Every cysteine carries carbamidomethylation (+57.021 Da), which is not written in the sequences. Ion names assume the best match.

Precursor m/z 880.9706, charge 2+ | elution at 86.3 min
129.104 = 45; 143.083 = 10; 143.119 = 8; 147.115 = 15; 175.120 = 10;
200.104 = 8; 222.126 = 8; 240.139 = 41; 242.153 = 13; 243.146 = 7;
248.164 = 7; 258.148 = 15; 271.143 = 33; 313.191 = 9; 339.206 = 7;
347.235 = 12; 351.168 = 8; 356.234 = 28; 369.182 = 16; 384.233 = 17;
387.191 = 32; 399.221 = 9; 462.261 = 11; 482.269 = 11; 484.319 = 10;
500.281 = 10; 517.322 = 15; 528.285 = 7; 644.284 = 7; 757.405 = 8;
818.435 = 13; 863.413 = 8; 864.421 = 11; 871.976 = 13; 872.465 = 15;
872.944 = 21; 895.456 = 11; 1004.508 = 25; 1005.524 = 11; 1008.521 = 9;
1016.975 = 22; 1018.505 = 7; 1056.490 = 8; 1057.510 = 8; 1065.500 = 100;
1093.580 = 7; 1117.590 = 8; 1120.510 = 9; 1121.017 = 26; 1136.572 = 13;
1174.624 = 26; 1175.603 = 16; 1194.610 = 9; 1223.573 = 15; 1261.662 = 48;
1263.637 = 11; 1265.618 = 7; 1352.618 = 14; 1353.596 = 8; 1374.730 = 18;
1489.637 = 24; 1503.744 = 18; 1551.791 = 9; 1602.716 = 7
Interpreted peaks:
147.12  y1
347.24  y3
462.26  y4
818.44  y7
1004.51  y8
1117.59  y9
1174.62  y10
1261.66  y11
1374.73  y12
258.15  b2
387.19  b3
500.28  b4
757.41  b7
129.10  y1-H2O
240.14  b2-H2O
369.18  b3-H2O
482.27  b4-H2O
871.98  precursor-H2O(2+)
872.47  precursor-NH3(2+)
Possible identities:
  EKEISGLWNELDSLK | 99%
Modified residues: none | Theoretical neutral mass: 1759.8992 Da | Matched intensity: 38% | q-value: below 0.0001 | Protein: Kinectin (KTN1, Q86UP2) | Position in protein: 1005-1019 | Precursor neutral mass: 1759.927 Da | Order not fixed by the main ion series: E1-K2, N9-L11, S13-L14

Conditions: Species: Homo sapiens. Sample conditions: strain: HK-2; material: cells. Digest: trypsin. Instrument = Q Exactive; fragmentation = HCD.